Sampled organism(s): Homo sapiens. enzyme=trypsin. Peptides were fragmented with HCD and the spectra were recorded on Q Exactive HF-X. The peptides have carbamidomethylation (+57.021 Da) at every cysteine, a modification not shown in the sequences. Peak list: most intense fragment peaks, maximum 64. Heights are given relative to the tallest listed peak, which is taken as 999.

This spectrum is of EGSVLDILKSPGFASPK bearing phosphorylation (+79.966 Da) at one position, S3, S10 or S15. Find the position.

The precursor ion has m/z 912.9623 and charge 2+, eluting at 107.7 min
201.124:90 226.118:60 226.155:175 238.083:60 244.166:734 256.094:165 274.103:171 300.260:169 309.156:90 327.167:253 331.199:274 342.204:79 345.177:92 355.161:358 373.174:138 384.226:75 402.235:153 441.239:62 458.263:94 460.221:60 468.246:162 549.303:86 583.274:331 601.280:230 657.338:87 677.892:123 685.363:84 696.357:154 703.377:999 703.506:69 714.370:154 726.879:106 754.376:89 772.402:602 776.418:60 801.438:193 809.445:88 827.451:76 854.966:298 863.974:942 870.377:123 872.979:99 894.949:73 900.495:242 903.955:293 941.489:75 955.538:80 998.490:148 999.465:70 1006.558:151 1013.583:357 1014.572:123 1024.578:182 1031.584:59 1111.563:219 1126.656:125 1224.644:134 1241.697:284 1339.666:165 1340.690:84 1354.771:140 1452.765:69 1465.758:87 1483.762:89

S10 bears the modification, and the peptide is EGSVLDILKS(+79.97)PGFASPK. A modification at S10 accounts for y3 at 331.199, y4 at 402.235 and y7 at 703.377, whereas one at S15 does not. Checked against b3 at 274.103, b6 at 601.280 and y10 at 1111.563: S10 fits, no fit for S3.

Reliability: firm
Peak identities: 226.155 = y2-H2O, 244.166 = y2, 256.094 = b3-H2O, 274.103 = b3, 331.199 = y3, 342.204 = internal LDI, 345.177 = a4, 355.161 = b4-H2O, 373.174 = b4, 384.226 = y4-H2O, 402.235 = y4, 460.221 = internal PGFAS, 468.246 = b5-H2O, 549.303 = y5, 583.274 = b6-H2O, 601.280 = b6, 677.892 = y13-H3PO4++, 685.363 = y7-H2O, 696.357 = b7-H2O, 703.377 = y7, 714.370 = b7, 726.879 = y13++, 772.402 = y8-H3PO4, 776.418 = y14++, 809.445 = b8-H2O, 827.451 = b8, 863.974 = precursor-H3PO4++, 870.377 = y8, 900.495 = y9-H3PO4, 903.955 = precursor-H2O++, 955.538 = b9, 998.490 = y9, 1013.583 = y10-H3PO4, 1024.578 = b10-H3PO4, 1111.563 = y10, 1126.656 = y11-H3PO4, 1224.644 = y11, 1241.697 = y12-H3PO4, 1339.666 = y12, 1354.771 = y13-H3PO4, 1452.765 = y13, 1483.762 = b15-H3PO4